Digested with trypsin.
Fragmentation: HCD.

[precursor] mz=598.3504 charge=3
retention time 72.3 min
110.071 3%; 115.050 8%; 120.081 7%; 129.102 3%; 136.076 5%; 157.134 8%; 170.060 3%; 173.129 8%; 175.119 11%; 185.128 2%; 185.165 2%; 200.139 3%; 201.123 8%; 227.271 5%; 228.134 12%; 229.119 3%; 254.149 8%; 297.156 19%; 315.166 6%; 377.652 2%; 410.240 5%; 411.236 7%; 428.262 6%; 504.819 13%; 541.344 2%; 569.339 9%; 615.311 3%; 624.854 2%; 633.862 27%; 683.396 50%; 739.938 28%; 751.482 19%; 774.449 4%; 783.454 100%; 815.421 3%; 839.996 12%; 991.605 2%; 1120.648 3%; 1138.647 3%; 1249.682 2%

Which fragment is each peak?
- y1 +R, 175.119
- y4 +PGV, 428.262
- y5 +L, 541.344
- y7 +PL, 751.482
- y9 2+ +TR, 504.819
- y10 2+ +E, 569.339
- y11 2+ +E, 633.862
- y13 2+ +LV, 739.938
- y14 2+ +S, 783.454
- y15 2+ +I, 839.996
- b1 +(+43.01)-A, 115.050
- b2 +I, 228.134
- b3 +S, 315.166
- b12 2+, 683.396
- y4-NH3, 411.236
- y9-NH3, 991.605
- y10-NH3, 1120.648
- y11-NH3, 1249.682
- y11-H2O 2+, 624.854
- y14-H2O 2+, 774.449
- b3-H2O, 297.156
- b4-H2O, 410.240
- a2, 200.139
- int. IS-CO, 173.129
- int. IS, 201.123
- int. VE, 229.119
- int. PGV, 254.149

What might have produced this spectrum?
(+43.01)-AISLVEETRPLLPGVR (confidence 0.85) / something unlisted (confidence 0.15)

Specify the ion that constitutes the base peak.
The identity of the m/z 783.454 peak is y14 2+: the last 14 residues (SLVEETRPLLPGVR), charge 2+.